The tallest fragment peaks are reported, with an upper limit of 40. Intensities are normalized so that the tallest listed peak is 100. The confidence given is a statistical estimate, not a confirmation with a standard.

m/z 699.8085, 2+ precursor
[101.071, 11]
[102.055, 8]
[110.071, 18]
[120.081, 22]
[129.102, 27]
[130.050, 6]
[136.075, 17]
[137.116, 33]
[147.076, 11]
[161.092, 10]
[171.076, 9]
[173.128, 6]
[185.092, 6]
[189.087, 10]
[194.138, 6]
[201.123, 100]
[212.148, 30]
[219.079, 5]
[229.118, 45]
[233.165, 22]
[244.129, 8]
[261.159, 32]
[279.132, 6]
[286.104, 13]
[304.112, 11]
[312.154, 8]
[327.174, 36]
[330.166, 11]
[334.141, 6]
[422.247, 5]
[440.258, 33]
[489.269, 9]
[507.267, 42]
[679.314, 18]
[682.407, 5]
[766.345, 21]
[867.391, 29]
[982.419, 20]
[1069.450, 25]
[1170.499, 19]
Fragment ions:
120.08 F immonium
161.09 TS-CO internal
171.08 TS-H2O internal
189.09 TS internal
201.12 a2
229.12 b2
286.10 TSD-H2O internal
304.11 TSD internal
312.15 b3-H2O
330.17 b3
507.27 y4
679.31 y6
766.35 y7
867.39 y8
982.42 y9
1069.45 y10
1170.50 y11
Peptide candidates:
1. DITSDTSGDFRNA (99%)
Theoretical neutral mass: 1397.6059 Da; Cleavages seen: 7 of 12; Source protein: Annexin A1 (ANXA1, P04083); Protein positions: 167-179; Species: Homo sapiens; Observed mass: 1397.602 Da; Order not shown by the fragments: D1-I2, G8-D9, F10-A13

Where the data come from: Organism(s): Homo sapiens. Conditions of this sample: material: cell lysate; method: SILAC, Q Exactive; silac pair: MCF-10A vs MCF-7. Fragmentation method: HCD.